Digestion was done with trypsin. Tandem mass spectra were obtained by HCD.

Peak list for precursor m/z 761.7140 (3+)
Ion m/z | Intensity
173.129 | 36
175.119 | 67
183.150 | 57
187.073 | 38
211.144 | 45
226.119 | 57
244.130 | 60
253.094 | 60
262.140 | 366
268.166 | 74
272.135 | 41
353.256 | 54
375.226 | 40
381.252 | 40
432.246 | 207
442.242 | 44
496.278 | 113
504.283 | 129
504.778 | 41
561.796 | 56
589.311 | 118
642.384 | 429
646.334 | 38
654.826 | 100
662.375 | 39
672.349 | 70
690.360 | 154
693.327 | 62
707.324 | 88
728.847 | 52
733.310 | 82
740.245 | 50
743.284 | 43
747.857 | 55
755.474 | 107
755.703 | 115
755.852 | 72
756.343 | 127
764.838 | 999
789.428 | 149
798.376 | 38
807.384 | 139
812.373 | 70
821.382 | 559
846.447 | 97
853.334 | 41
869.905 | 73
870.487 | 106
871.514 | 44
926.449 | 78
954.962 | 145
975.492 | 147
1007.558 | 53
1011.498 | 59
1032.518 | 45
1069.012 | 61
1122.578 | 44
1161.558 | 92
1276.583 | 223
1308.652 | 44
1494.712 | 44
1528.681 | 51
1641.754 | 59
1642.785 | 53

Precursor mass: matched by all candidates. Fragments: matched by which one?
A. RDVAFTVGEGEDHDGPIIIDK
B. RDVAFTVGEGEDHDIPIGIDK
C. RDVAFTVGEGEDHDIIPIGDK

Answer: B
In terms of matched b and y ions, the counts are 28 for A, 34 for B and 31 for C.

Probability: 99%
Marked peaks: {"int IP-28": 183.150, "int GE": 187.073, "int IP": 211.144, "y2-18": 244.130, "int DH": 253.094, "y2": 262.140, "int PIG": 268.166, "b2": 272.135, "y3": 375.226, "int IPIG": 381.252, "y4": 432.246, "b4": 442.242, "int PIGID": 496.278, "y9^2+": 504.283, "y10^2+": 561.796, "b5": 589.311, "y6": 642.384, "y12^2+": 654.826, "b6-18": 672.349, "b6": 690.360, "b13^2+": 707.324, "y14^2+": 747.857, "y7": 755.474, "parent-18^3+": 755.703, "b14^2+": 764.838, "b7": 789.428, "b15-18^2+": 812.373, "b15^2+": 821.382, "b8": 846.447, "b16^2+": 869.905, "y8": 870.487, "b17^2+": 926.449, "b18^2+": 954.962, "b9": 975.492, "y9": 1007.558, "b19^2+": 1011.498, "b10": 1032.518, "b20^2+": 1069.012, "y10": 1122.578, "b11": 1161.558, "b12": 1276.583, "y12": 1308.652, "y14": 1494.712, "b14": 1528.681, "b15": 1641.754}